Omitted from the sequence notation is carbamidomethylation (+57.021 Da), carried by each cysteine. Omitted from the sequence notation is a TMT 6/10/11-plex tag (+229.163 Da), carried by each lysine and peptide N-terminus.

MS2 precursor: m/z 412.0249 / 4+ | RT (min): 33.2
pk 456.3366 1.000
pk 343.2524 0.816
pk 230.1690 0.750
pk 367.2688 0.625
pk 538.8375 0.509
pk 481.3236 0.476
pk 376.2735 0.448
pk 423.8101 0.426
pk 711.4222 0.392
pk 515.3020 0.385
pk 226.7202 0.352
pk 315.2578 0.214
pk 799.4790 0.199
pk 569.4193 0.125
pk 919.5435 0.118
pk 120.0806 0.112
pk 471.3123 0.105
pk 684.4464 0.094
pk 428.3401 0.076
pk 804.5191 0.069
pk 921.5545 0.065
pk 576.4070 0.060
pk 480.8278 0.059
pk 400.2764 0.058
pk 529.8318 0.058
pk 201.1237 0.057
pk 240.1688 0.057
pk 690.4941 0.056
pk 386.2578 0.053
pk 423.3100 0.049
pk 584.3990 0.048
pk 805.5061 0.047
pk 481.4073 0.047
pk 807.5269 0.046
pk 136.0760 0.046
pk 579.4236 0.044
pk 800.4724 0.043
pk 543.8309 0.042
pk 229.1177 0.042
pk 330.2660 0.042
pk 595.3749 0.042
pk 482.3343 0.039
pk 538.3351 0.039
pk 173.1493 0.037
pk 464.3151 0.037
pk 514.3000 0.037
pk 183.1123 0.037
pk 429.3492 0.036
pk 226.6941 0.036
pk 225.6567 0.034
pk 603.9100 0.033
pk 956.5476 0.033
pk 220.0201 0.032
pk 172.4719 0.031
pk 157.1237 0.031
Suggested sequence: LLLDDLKK 99%
Chemical formula: C68[13C]12H140N13[15N]3O19; Calculated mass: 1644.0794 Da; Bonds covered: 7 of 7; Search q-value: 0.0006; Precursor neutral mass: 1644.070 Da; Residues whose order the peaks leave open: none
Peak labels: LD-CO internal = 201.1237, LD internal = 229.1177, intact tag = 230.1690, a1 = 315.2578, b1 = 343.2524, y2++ = 367.2688, y1 = 376.2735, y3++ = 423.8101, a2 = 428.3401, a2 M+1 = 429.3492, b2 = 456.3366, y4++ = 481.3236, y5-H2O++ = 529.8318, y5++ = 538.8375, b3 = 569.4193, y6++ = 595.3749, b4 = 684.4464, b5 = 799.4790, b5 M+1 = 800.4724

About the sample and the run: The specimen is from Arabidopsis thaliana. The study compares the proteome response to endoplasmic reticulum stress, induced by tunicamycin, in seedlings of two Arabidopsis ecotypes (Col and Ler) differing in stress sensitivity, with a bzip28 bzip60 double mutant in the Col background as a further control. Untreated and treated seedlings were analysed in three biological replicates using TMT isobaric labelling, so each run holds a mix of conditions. Sample details: material: whole seedlings. The peptides result from digestion with trypsin. Data were collected with HCD fragmentation on Q Exactive.